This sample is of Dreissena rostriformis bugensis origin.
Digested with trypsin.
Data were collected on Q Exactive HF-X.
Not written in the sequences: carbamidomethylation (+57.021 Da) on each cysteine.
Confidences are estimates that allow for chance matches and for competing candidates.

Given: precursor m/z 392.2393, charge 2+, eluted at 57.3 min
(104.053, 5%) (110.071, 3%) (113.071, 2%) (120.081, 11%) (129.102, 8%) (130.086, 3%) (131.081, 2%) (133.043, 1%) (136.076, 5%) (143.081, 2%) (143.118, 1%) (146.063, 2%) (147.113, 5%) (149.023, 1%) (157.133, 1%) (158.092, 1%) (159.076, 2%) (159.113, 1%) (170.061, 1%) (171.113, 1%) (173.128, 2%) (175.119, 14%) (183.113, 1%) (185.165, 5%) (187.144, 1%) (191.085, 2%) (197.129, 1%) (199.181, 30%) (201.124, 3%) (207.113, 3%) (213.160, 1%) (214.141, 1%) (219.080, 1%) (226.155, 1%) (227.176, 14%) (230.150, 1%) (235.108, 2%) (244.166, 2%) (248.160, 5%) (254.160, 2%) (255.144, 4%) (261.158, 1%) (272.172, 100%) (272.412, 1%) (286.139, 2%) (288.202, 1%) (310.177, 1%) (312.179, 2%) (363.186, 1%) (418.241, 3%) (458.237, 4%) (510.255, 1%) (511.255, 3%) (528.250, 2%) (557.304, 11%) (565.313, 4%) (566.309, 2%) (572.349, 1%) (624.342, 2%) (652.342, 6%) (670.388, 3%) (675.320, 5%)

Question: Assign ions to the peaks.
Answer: y2 272.172, a2 199.181, y1 175.119, b2 227.176, y5 557.304, int. LV-CO 185.165, y2-NH3 255.144, y4 458.237, y6 670.388, int. VAD 286.139, y2-H2O 254.160, int. VA 171.113, y1-NH3 158.092, int. VA-CO 143.118, int. LV 213.160

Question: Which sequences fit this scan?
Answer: LLVADPR, 98%